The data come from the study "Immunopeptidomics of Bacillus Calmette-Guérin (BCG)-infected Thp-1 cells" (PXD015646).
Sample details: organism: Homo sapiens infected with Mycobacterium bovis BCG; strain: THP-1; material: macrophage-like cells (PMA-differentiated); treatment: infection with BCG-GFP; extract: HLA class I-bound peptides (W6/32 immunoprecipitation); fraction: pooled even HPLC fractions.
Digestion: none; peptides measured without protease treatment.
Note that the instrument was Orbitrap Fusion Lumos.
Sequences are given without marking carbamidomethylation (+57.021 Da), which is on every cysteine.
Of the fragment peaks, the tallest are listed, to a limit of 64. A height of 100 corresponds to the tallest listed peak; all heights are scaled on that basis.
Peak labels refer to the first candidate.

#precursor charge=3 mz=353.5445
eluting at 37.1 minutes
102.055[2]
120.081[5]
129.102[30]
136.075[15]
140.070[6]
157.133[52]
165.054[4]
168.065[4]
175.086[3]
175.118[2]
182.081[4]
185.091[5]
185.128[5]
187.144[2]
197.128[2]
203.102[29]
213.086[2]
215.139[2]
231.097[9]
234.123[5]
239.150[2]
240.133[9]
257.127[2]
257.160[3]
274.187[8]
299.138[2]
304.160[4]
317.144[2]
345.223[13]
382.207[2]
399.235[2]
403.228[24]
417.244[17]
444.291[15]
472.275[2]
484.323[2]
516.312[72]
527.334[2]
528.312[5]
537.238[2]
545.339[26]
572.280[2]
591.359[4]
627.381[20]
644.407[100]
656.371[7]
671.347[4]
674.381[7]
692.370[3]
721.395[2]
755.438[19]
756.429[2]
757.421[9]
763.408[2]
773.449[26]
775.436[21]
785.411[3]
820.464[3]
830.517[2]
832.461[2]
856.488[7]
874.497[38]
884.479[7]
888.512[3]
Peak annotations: 274.187 y2+ +RV, 403.228 y3+ +E, 516.312 y4+ +L, 644.407 y5+ +K, 773.449 y6+ +E, 874.497 y7+ +T, 185.128 b2+ +AI, 257.160 y2-NH3+, 627.381 y5-NH3+, 755.438 y6-H2O+, 756.429 y6-NH3+, 856.488 y7-H2O+, 157.133 a2+, 187.144 internal IT-CO, 197.128 internal IT-H2O, 203.102 internal TE-CO, 213.086 internal TE-H2O, 215.139 internal IT, 231.097 internal TE, 399.235 internal LER, 472.275 internal ITEK, 102.055 immonium E
Leading candidate: AITEKLERV [99%]
Elemental formula: C46H83N13O15
Matched intensity: 62%
Bonds covered: 6 of 8
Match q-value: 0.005
Protein match: Utrophin (UTRN, P46939)